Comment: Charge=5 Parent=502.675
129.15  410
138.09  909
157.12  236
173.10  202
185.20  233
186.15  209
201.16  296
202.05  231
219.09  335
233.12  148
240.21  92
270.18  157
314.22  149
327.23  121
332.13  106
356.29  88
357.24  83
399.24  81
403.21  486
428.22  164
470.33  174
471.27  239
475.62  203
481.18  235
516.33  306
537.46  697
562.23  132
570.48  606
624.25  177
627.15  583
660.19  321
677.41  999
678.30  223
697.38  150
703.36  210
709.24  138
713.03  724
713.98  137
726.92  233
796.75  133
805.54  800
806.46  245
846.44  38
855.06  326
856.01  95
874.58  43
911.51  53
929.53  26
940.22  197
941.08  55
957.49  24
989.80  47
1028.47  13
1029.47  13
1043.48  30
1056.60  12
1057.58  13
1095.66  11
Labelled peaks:
516.33  y5
327.23  y6++
1043.48  y9
677.41  y12++
713.03  y13++
475.62  y13+++
805.54  y15++
537.46  y15+++
855.06  y16++
911.51  y17++
940.22  y18++
989.80  y19++
660.19  y19+++
726.92  y21+++
219.09  b2
332.13  b3
957.49  b10
157.12  y1-H2O
201.16  b2-H2O
314.22  b3-H2O
403.21  y4 or b4
627.15  y18+++ or b13++
703.36  y20+++ or b20+++
ID: AM(ox)LAEVGLVGKAPGRYNLHLGGNR
Chance of being right: 99%
Chemical formula: C109H181N35O31S | Bond coverage: 13 of 23 | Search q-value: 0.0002

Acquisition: The digestion used trypsin. Acquisition details: instrument Orbitrap Fusion, fragmentation HCD. Fragment m/z values are accurate only to about 0.5.